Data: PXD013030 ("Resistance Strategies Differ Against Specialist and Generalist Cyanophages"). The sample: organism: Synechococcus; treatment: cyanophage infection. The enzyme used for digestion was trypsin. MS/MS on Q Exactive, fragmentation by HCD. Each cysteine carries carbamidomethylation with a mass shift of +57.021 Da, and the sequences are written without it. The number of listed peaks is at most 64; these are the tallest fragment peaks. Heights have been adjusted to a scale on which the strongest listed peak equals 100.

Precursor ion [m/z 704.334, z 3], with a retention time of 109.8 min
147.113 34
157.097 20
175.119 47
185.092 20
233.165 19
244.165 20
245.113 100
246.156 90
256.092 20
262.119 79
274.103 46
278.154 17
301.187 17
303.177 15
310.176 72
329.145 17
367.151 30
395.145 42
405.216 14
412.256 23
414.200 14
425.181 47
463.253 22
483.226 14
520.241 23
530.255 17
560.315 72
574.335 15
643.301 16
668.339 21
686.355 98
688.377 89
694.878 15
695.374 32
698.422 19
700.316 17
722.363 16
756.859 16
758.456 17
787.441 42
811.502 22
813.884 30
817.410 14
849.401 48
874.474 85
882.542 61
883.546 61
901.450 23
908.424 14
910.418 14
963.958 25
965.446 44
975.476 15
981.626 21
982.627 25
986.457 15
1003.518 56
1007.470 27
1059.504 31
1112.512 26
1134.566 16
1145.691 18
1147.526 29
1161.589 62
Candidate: PSTQANLESAFGGESM(ox)ANRK
Estimated probability: 99%
Lower-ranked matches: none
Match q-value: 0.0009
Neutral mass: 2109.980 Da
Residues the ladder does not order: T3-Q4, E8-A10, G13-E14, S15-R19
Marked peaks: 147.113 [y1]; 157.097 [a2]; 185.092 [b2]; 414.200 [b4]; 483.226 [y9++]; 700.316 [y13++]; 722.363 [y6]; 756.859 [y14++]; 813.884 [y15++]; 849.401 [y16++]; 901.450 [y9-CH4SO]; 908.424 [y8]; 910.418 [b9-H2O]; 963.958 [y18++]; 965.446 [y9]; 975.476 [y19-CH4SO++]; 1007.470 [y19++]; 1112.512 [y10]